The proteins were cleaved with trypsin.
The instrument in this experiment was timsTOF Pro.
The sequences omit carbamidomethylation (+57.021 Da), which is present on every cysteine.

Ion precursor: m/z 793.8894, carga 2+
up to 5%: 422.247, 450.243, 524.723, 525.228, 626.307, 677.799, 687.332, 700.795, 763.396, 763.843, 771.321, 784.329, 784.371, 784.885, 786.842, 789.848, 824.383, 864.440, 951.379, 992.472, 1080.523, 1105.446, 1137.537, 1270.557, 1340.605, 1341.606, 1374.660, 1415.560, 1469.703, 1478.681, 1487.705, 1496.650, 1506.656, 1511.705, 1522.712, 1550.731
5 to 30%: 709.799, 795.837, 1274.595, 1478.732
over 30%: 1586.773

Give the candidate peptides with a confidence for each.
VNVHGSETPAYDAVK 0.99

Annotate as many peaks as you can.
  1586.773 p+
  1274.595 y12+
  1137.537 y11+
  1341.606 b13+
  763.396 y7+
  1487.705 y14+
  1270.557 b12+
  450.243 b4+
  687.332 y13++
  824.383 b8+
  422.247 a4+
  784.885 p-H2O++
  992.472 b10+
  1469.703 y14-H2O+
  864.440 y8+
  1080.523 y10+

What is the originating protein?
Malate dehydrogenase (LOC116052168, A0A8D0CY23, Sander lucioperca), residues 222 to 236.